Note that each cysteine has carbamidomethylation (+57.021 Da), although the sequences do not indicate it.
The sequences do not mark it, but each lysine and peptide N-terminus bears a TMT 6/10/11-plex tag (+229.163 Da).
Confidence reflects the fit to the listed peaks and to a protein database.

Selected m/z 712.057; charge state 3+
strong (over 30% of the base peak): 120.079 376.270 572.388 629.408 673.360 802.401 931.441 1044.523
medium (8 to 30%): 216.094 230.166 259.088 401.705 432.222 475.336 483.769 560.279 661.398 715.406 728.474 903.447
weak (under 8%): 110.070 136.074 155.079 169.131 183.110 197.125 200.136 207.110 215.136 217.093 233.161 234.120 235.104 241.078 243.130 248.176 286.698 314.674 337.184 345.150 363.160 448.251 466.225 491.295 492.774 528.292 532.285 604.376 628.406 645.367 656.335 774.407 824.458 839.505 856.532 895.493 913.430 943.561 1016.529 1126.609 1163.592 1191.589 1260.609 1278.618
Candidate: SDQLEELFSQVGPVK
How sure: firm, 99%
Runners-up: none found
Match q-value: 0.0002; Source protein: RNA-binding protein 28 (Rbm28, Q8CGC6); Position in protein: 17-31; Measured neutral mass: 2133.149 Da; Order not shown by the fragments: S1-D2
Explained peaks: Imm-F (120.079) | int GP (155.079) | int PV-CO (169.131) | int PV (197.125) | int FS-CO (207.110) | int LE-CO (215.136) | int SQ (216.094) | int FS-H2O (217.093) | whole tag (230.166) | int FS (235.104) | int EE-H2O (241.078) | int LE (243.130) | int EE (259.088) | y3^2 (286.698) | int FSQ-H2O (345.150) | int FSQ (363.160) | y1 (376.270) | b2 (432.222) | y2 (475.336) | a3 (532.285) | b3 (560.279) | y3 (572.388) | y4 (629.408) | a4 (645.367) | b4-NH3 (656.335) | b4 (673.360) | y5 (728.474) | a5 (774.407) | b5 (802.401) | y6-NH3 (839.505) | y6 (856.532) | a6 (903.447) | b6-H2O (913.430) | b6 (931.441) | y7 (943.561) | a7 (1016.529) | b7 (1044.523) | a8 (1163.592) | b8 (1191.589) | b9-H2O (1260.609) | b9 (1278.618)

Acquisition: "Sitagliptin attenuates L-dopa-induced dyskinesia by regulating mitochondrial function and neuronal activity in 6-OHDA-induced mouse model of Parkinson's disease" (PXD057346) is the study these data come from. The sample is from Mus musculus. The study tests whether sitagliptin, an antidiabetic drug, reduces L-dopa-induced dyskinesia in a mouse model of Parkinson's disease made by unilateral 6-OHDA lesion. Lesioned mice received L-dopa with vehicle or with sitagliptin for 11 days, and striatal proteomes were compared by TMT 11-plex labelling with high-pH fractionation. Sample conditions: run type: fraction series; material: striatum; mixed conditions: vehicle + L-dopa and sitagliptin + L-dopa; fraction: fraction 07. The peptides result from digestion with trypsin. MS/MS on Orbitrap Exploris 240, fragmentation by HCD.